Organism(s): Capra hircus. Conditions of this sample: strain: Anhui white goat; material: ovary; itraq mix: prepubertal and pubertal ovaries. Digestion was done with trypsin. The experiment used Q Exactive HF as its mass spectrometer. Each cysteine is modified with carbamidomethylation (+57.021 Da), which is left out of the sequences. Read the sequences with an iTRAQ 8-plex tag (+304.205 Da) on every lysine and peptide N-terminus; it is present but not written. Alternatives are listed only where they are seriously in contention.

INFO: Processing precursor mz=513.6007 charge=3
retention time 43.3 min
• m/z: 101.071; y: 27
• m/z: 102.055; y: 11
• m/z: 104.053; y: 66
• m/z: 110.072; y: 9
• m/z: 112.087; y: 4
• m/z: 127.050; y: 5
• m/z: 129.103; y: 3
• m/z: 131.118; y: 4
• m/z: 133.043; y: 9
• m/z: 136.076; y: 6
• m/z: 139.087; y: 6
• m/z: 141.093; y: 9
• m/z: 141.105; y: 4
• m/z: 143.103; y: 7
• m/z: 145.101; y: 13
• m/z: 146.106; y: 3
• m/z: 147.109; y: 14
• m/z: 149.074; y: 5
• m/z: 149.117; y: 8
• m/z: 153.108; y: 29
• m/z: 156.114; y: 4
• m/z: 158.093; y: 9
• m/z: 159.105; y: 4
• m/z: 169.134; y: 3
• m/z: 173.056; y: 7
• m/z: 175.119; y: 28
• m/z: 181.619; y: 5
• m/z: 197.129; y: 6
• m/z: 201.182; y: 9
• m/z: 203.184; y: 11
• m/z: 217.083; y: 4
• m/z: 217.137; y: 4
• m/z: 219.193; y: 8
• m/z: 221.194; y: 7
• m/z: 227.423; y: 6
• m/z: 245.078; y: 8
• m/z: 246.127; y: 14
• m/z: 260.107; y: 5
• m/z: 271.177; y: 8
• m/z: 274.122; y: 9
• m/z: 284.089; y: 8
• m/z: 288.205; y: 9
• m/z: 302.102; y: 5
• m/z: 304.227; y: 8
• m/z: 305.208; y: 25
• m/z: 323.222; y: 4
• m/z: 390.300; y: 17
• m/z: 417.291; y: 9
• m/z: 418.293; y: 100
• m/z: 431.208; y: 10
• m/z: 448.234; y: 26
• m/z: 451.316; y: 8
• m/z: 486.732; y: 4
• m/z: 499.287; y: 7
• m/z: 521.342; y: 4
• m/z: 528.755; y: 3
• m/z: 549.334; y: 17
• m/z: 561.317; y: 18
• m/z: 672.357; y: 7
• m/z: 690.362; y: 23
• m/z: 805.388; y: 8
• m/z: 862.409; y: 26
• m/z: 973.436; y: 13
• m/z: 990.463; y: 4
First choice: LMQGDEICLR
Match confidence: 99%
Competing matches: none
Mods: only the fixed ones | Calculated mass: 1537.7899 Da | Precursor mass error: -6.3 ppm | Explained intensity: 65% | Cleavages seen: 9 of 9 | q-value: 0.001
Assigned peaks: 175.119 [y1 +R], 288.205 [y2 +L], 448.234 [y3 +C], 561.317 [y4 +I], 690.362 [y5 +E], 805.388 [y6 +D], 862.409 [y7 +G], 990.463 [y8 +Q], 418.293 [b1 +L], 549.334 [b2 +M], 158.093 [y1-NH3], 271.177 [y2-NH3], 431.208 [y3-NH3], 672.357 [y5-H2O], 973.436 [y8-NH3], 486.732 [y8-H2O²⁺], 390.300 [a1], 521.342 [a2], 173.056 [int(GD)], 217.083 [int(DE-CO)], 245.078 [int(DE)], 246.127 [int(IC-CO)], 260.107 [int(MQ)], 274.122 [int(IC)], 101.071 [imm. Q], 102.055 [imm. E], 104.053 [imm. M], 112.087 [imm. R-NH3], 133.043 [imm. C(cam)]